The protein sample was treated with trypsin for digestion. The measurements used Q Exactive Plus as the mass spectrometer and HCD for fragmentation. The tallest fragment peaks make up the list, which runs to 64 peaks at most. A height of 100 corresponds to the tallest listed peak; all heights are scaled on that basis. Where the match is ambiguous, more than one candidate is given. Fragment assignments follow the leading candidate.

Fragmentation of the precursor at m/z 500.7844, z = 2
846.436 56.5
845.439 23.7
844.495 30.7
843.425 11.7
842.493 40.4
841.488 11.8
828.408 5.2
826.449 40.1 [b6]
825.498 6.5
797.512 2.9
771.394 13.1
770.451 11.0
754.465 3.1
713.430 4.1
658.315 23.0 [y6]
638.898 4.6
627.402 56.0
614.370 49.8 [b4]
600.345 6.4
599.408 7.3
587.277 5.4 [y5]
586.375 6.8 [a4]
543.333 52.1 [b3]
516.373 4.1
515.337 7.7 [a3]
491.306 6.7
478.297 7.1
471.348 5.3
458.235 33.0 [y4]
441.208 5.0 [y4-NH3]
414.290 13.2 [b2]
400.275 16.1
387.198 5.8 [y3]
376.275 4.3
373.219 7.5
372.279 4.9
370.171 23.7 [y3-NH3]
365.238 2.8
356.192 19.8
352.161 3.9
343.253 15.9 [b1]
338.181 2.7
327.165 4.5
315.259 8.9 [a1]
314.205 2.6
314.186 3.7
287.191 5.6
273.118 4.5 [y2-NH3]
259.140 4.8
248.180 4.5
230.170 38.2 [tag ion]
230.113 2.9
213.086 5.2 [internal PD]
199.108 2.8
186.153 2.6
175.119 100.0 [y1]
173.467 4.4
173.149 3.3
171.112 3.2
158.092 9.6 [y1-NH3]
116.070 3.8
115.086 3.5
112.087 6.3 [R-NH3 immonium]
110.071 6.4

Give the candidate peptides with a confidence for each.
[TMT6plex]-LAEAPDR (99%)

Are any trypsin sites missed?
No missed sites.

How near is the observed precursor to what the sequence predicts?
The calculated m/z comes out at 500.7849, for an error of -1.0 ppm.

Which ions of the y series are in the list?
y1, y3, y4, y5 and y6.